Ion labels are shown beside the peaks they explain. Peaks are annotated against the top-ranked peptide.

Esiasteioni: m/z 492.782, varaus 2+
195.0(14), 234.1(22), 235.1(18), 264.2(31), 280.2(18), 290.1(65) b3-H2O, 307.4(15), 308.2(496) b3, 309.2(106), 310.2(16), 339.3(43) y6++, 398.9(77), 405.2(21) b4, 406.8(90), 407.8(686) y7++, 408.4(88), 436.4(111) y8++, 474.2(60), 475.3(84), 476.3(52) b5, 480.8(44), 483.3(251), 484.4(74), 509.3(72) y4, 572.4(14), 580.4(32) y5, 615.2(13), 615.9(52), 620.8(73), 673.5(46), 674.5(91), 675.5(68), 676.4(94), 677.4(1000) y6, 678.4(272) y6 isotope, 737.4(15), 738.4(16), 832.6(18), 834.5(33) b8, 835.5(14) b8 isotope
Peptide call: IGHPAPNFK[+4.0251] - 99%
Modifications: a SILAC label on K9 | Chemical formula: C46H65[2H]4N13O11 | Theoretical neutral mass: 983.5491 Da | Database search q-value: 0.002 | Species: Homo sapiens

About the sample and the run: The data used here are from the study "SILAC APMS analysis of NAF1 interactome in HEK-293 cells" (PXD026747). Taxon: Homo sapiens. The sample: strain: Flp-In T-REx 293; material: cells; time: 3 h induction. Digestion enzyme: trypsin. The instrument was LTQ Orbitrap Elite. Fragment m/z values are accurate only to about 0.5.